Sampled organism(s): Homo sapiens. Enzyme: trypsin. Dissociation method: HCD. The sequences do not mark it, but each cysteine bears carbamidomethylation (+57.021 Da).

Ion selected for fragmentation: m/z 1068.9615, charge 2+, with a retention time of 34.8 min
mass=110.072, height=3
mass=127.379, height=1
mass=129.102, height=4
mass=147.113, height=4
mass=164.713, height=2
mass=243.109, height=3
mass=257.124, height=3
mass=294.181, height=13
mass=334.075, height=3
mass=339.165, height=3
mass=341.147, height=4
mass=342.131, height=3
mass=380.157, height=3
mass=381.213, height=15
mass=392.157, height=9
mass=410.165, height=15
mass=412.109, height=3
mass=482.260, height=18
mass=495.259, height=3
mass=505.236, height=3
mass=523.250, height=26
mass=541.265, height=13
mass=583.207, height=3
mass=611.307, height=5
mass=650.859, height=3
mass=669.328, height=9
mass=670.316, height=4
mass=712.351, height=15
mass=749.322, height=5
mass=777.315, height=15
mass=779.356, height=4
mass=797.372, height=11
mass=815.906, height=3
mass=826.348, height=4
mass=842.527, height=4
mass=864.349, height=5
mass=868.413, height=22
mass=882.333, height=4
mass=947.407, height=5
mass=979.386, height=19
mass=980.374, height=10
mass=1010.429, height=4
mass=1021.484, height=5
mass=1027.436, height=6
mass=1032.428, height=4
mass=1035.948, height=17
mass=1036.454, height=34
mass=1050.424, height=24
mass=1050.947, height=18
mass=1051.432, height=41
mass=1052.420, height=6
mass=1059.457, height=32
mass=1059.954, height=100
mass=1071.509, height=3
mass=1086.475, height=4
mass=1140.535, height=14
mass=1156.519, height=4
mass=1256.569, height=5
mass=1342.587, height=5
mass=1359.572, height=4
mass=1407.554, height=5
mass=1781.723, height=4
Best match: QNLEGDHSDAPMETETSFK via the M+1 peak
ID confidence: 0.70
Close rivals: Q[Deamidated]NLEGDHSDAPMETETSFK (0.15); QN[Deamidated]LEGDHSDAPMETETSFK (0.05)
From protein: Heat shock 70 kDa protein 4L (HSPA4L, O95757)
Neutral mass: 2135.908 Da (M+1 peak)
Peaks accounted for for the first candidate: 1059.954 -> precursor-17^2 | 1059.457 -> precursor-18^2 | 482.260 -> y4 | 712.351 -> y6 | 777.315 -> b7-17 | 381.213 -> y3 | 294.181 -> y2 | 1342.587 -> y12 | 947.407 -> y17^2 | 611.307 -> y5 | 1407.554 -> b13-17 | 864.349 -> b8-17 | 826.348 -> y15^2 | 147.113 -> y1 | 129.102 -> y1-18 | 339.165 -> b3-17 | 243.109 -> b2 | 110.072 -> immonium H